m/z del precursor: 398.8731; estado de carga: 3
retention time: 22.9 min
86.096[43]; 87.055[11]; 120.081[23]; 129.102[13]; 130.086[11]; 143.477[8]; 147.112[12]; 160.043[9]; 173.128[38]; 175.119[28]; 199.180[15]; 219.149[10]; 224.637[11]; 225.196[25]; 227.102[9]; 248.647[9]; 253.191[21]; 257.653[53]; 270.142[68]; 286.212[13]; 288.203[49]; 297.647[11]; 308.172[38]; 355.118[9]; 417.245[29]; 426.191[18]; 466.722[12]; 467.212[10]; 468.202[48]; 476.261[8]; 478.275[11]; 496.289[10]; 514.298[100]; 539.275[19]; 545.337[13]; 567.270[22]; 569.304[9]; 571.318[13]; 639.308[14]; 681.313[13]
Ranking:
1) IH(cam)C(cam)VNPEIR, 0.40
2) (cam)-IHC(cam)VNPEIR, 0.35
Annotated peaks for the leading candidate:
86.096[43] [imm(L/I)]; 87.055[11] [imm(N)]; 120.081[23] [n/a]; 129.102[13] [n/a]; 130.086[11] [n/a]; 143.477[8] [n/a]; 147.112[12] [n/a]; 160.043[9] [n/a]; 173.128[38] [n/a]; 175.119[28] [y1]; 199.180[15] [n/a]; 219.149[10] [n/a]; 224.637[11] [n/a]; 225.196[25] [n/a]; 227.102[9] [internal-PE]; 248.647[9] [y4-18(2+)]; 253.191[21] [n/a]; 257.653[53] [y4(2+)]; 270.142[68] [n/a]; 286.212[13] [n/a]; 288.203[49] [y2]; 297.647[11] [n/a]; 308.172[38] [b2]; 355.118[9] [internal-H(cam)C(cam)]; 417.245[29] [y3]; 426.191[18] [n/a]; 466.722[12] [n/a]; 467.212[10] [n/a]; 468.202[48] [b3]; 476.261[8] [n/a]; 478.275[11] [n/a]; 496.289[10] [y4-18]; 514.298[100] [y4]; 539.275[19] [a4]; 545.337[13] [n/a]; 567.270[22] [b4]; 569.304[9] [n/a]; 571.318[13] [n/a]; 639.308[14] [n/a]; 681.313[13] [b5]

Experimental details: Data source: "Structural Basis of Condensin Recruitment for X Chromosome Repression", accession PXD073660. Species of origin: Caenorhabditis elegans. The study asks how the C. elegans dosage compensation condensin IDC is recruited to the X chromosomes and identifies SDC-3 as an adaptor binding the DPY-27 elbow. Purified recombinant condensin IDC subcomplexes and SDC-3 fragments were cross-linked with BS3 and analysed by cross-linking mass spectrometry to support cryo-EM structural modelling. Proteins were cut into peptides with trypsin. Which instrument? Orbitrap Ascend.